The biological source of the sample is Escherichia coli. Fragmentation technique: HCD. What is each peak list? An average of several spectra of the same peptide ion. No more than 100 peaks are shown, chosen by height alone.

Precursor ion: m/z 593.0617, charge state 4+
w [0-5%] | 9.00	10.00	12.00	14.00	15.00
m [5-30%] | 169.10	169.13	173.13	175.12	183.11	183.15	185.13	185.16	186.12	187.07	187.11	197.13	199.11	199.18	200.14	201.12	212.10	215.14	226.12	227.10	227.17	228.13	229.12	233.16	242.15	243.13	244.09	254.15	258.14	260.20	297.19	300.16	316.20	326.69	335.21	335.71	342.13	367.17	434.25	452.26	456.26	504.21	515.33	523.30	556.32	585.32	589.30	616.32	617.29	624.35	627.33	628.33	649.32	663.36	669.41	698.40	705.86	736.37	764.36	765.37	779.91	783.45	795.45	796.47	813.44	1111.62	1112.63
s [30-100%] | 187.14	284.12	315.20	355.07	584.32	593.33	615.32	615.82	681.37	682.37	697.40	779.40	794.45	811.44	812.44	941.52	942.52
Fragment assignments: y7+ (681.37); b5+ (584.32); y3+ (315.20); y8+ (794.45); b6+ (697.40); internal PGE (284.12); y15++ (779.40); y9+ M+1 (942.52); y9+ (941.52); y7+ M+1 (682.37); y15++ M+1 (779.91); y2-NH3+ (201.12); a6+ (669.41); internal PGEYGL (617.29); y2-H2O+ (200.14); b4+ (456.26); y8+ M+1 (795.45); b5+ M+1 (585.32); internal GTAH (367.17); b2+ (185.13); y11+ (1111.62); b6+ M+1 (698.40); y6+ (624.35); y4+ (452.26); y11++ (556.32); y5+ (523.30); y7-H2O+ (663.36); y11+ M+1 (1112.63); internal PGEYG (504.21); y4-H2O+ (434.25); b13-H2O++ (705.86); b12-H2O++ (649.32); y3+ M+1 (316.20); y3-H2O+ (297.19)
Candidate: ALRDQLN(deam)PGEYGLFLGTAHPAK
Posterior probability: 0.99
Modified residues: deamidation on N7
Elemental formula: C107H165N29O32
Calculated mass: 2368.2175 Da
Protein match: Threonine synthase (thrC, P00934)
Residues: 360-381
Order not shown by the fragments: A1-L2, R3-D4, P8-Y11, G12-L13, P20-K22